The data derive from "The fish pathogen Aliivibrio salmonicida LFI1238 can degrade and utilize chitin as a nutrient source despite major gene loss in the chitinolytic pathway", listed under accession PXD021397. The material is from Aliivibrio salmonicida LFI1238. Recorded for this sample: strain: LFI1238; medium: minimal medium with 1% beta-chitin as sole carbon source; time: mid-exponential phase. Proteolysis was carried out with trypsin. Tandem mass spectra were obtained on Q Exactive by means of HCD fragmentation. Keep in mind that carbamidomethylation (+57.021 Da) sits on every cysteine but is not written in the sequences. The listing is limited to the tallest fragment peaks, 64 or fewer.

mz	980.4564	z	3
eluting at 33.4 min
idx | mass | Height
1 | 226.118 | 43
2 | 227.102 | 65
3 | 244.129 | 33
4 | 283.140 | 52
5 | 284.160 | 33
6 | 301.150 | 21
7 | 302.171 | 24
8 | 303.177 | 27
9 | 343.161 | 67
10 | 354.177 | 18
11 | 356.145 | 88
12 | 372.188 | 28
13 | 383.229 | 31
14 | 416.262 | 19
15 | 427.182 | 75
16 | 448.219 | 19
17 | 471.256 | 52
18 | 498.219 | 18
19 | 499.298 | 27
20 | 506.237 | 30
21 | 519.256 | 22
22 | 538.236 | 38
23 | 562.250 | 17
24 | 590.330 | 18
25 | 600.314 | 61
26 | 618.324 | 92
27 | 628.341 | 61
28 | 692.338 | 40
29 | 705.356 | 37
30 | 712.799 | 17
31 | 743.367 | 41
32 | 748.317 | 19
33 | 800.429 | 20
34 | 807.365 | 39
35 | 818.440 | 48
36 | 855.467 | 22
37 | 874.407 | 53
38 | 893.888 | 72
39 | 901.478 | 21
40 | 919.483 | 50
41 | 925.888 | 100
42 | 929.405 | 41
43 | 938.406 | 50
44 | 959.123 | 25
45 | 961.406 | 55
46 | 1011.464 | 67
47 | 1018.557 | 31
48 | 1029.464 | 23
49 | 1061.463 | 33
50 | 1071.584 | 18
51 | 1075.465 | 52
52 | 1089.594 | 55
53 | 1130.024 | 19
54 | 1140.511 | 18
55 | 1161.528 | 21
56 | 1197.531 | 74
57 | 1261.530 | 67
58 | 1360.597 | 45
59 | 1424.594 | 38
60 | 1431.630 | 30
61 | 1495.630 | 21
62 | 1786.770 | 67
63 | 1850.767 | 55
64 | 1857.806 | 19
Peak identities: [(303.177, "y(2)+ +QR"), (416.262, "y(3)+ +I"), (692.338, "y(5)+ +EM(ox)"), (807.365, "y(6)+ +D"), (938.406, "y(7)+ +M"), (1075.465, "y(8)+ +H"), (538.236, "y(8)++"), (1261.530, "y(10)+ +GE"), (1424.594, "y(11)+ +Y"), (712.799, "y(11)++"), (1495.630, "y(12)+ +A"), (748.317, "y(12)++"), (1850.767, "y(15)+ +PEE"), (925.888, "y(15)++"), (961.406, "y(16)++ +A"), (1061.463, "y(18)++ +TV"), (1161.528, "y(20)++ +SI"), (343.161, "b(4)+"), (471.256, "b(5)+ +K"), (618.324, "b(6)+ +F"), (705.356, "b(7)+ +S"), (818.440, "b(8)+ +I"), (919.483, "b(9)+ +T"), (1018.557, "b(10)+ +V"), (1089.594, "b(11)+ +A"), (499.298, "y(4)-CH4SO+"), (628.341, "y(5)-CH4SO+"), (743.367, "y(6)-CH4SO+"), (874.407, "y(7)-CH4SO+"), (1011.464, "y(8)-CH4SO+"), (506.237, "y(8)-CH4SO++"), (1140.511, "y(9)-CH4SO+"), (1197.531, "y(10)-CH4SO+"), (1360.597, "y(11)-CH4SO+"), (1431.630, "y(12)-CH4SO+"), (1786.770, "y(15)-CH4SO+"), (893.888, "y(15)-CH4SO++"), (1857.806, "y(16)-CH4SO+"), (929.405, "y(16)-CH4SO++"), (1029.464, "y(18)-CH4SO++"), (600.314, "b(6)-H2O+"), (301.150, "b(6)-NH3++"), (800.429, "b(8)-H2O+"), (901.478, "b(9)-H2O+"), (1071.584, "b(11)-H2O+"), (590.330, "a(6)+"), (959.123, "parent-CH4SO+++"), (227.102, "int. PE"), (244.129, "int. DK"), (284.160, "int. SIT-H2O"), (302.171, "int. SIT"), (356.145, "int. PEE"), (372.188, "int. AGDK"), (427.182, "int. APEE"), (448.219, "int. GDKF")]
ID: VAGDKFSITVAPEEAYGEHMDEM(ox)IQR
ID confidence: 0.99
Monoisotopic mass: 2938.3477 Da
Matched intensity: 91%
Cleavages seen: 17 of 25
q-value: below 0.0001
Source protein: Peptidyl-prolyl cis-trans isomerase (slyD, B6EPN3)
Protein's organism: Aliivibrio salmonicida